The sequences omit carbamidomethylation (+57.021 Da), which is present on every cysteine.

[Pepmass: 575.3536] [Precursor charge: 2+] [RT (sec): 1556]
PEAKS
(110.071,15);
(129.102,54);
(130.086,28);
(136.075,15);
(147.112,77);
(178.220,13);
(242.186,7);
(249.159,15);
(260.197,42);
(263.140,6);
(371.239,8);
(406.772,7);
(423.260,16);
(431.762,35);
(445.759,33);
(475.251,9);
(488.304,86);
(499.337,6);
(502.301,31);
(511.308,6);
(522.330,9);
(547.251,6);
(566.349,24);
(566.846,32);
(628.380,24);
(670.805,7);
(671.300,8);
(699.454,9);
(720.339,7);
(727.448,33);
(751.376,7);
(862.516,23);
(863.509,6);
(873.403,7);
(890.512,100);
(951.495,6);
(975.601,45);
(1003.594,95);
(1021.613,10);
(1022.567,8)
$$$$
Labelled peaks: y1 +K 147.112; y2 +I 260.197; y3 +Y 423.260; y4 +V 522.330; b3 +LTR 371.239; b4 +K 499.337; b5 +E 628.380; b6 +V 727.448; b7 +Y 890.512; b7++ 445.759; b8 +I 1003.594; b8++ 502.301; y1-H2O 129.102; y1-NH3 130.086; y2-H2O 242.186; a6 699.454; a7 862.516; a8 975.601; parent-H2O++ 566.349; parent-NH3++ 566.846; internal-VY 263.140; Imm-Y 136.075
Interpretation: LTRKEVYIK (99%)
Chemical formula: C53H92N14O14; Theoretical neutral mass: 1148.6917 Da; Intensity explained: 74%; Bonds covered: 6 of 8; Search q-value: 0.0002; Order not shown by the fragments: L1-R3

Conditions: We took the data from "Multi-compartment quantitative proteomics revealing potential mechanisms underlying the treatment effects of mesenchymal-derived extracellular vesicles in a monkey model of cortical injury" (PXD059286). Origin (species): Macaca mulatta. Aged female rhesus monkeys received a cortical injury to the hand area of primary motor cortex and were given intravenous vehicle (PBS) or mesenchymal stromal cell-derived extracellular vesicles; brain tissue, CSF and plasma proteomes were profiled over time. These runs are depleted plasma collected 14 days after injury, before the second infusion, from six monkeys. Sample details: material: depleted plasma; health: cortical injury of primary motor cortex; time: 14 days after injury (before second infusion). The protease used was trypsin. The peptide ions were fragmented by HCD; the mass spectrometer was Orbitrap Fusion Lumos.